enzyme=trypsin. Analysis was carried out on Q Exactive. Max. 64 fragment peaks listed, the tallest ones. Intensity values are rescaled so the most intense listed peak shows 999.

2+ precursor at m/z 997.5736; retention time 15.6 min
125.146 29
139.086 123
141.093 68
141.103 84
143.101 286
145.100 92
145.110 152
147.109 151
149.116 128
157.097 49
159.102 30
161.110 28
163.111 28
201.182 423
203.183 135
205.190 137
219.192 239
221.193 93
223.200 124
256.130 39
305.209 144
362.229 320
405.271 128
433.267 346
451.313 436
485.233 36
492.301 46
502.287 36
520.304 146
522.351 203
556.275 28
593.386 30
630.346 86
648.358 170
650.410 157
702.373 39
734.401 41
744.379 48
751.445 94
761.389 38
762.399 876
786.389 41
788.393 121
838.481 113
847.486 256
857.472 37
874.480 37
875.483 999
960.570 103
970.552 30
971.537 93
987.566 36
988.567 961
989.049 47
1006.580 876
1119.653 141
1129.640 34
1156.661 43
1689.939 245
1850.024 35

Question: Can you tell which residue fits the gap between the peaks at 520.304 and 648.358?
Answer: Gap 128.054: glutamine (Q), residue mass 128.059.

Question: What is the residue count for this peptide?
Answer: 15 residues.

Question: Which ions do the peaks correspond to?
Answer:
451.313,y1 +K[iTRAQ8plex]
522.351,y2 +A
593.386,y3 +A
650.410,y4 +G
751.445,y5 +T
838.481,y6 +S
1006.580,y8 +PA
1119.653,y9 +I
362.229,b1 +[iTRAQ8plex]-G
433.267,b2 +A
520.304,b3 +S
648.358,b4 +Q
762.399,b5 +N
875.483,b6 +I
988.567,b7 +I
1156.661,b9 +PA
502.287,b3-H2O
630.346,b4-H2O
744.379,b5-H2O
857.472,b6-H2O
970.552,b7-H2O
971.537,b7-NH3
405.271,a2
492.301,a3
734.401,a5
847.486,a6
960.570,a7
989.049,precursor-NH3^2+
256.130,internal-PAS
485.233,internal-PASTGA
305.209,whole tag

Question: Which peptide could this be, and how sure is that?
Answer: [iTRAQ8plex]-GASQNIIPASTGAAK[iTRAQ8plex]
Reliability: confident

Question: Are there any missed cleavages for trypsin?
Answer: Missed cleavages: none.

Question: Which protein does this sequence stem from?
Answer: glyceraldehyde-3-phosphate dehydrogenase (phosphorylating) (GAPDH, K9J9Z6), residues 168 to 182.

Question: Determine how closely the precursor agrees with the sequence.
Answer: The deviation from the calculated m/z of 997.5782 is -4.6 ppm.